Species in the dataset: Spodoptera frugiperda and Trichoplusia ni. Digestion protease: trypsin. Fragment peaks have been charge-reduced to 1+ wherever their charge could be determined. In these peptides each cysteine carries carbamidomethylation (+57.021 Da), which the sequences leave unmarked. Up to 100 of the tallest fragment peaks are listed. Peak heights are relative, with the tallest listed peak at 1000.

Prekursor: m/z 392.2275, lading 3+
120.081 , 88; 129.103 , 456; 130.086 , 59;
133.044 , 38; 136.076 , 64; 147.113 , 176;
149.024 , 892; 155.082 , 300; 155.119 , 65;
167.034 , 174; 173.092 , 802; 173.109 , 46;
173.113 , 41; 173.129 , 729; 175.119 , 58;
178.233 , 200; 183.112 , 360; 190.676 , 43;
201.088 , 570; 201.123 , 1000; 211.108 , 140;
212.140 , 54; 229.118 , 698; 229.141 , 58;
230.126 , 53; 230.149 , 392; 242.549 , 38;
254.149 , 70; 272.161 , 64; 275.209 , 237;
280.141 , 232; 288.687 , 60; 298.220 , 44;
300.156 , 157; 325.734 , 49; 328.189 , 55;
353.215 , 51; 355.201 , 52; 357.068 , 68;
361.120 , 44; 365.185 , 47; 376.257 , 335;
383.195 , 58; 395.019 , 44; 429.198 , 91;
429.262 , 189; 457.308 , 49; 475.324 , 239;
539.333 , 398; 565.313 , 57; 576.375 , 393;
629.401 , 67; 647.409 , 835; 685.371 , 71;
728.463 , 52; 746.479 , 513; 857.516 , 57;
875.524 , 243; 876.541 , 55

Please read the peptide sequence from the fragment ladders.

At charge 3+, a precursor m/z of 392.2275 gives a neutral mass of 1173.661 Da.

y series, read from the C-terminus, starting from water plus a proton (19.018):
y1 147.113: +128.095 = K
y2 275.209: +128.096 = K
y3 376.257: +101.048 = T
y4 475.324: +99.067 = V
y5 576.375: +101.051 = T
y6 647.409: +71.034 = A
y7 746.479: +99.070 = V
y8 875.524: +129.045 = E
Between the last y ion and the whole peptide (MH+): 299.14 = possibly L/I + W (order not shown)

In the b series, reading runs from the N-terminus and begins at a proton (1.007):
b2 201.088: +200.081 = possibly A + E (order not shown)
b3 300.156: +99.068 = V
b4 429.198: +129.042 = E

Putting the steps together: <gap 200.081>VEVATVTKK. This is not a full sequence.

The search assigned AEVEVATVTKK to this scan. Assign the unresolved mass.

AE accounts for the 200.081 gap (calc. 200.080).
The whole peptide comes to 1173.661 Da, against 1173.661 measured.

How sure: 99%
What each peak is:
201.12 internal TV
647.41 y6
173.09 a2
173.13 internal TV-CO
229.12 internal EV
201.09 b2
746.48 y7
129.10 y1-H2O
576.38 y5
230.15 internal TK
183.11 internal TV-H2O
376.26 y3
875.52 y8
475.32 y4
275.21 y2
429.26 y8-H2O²⁺
147.11 y1
300.16 b3
211.11 internal EV-H2O
429.20 b4
629.40 y6-H2O
272.16 a3
288.69 y5²⁺
130.09 y1-NH3
857.52 y8-H2O
328.19 internal VEV
212.14 internal TK-H2O
728.46 y7-H2O
457.31 y4-H2O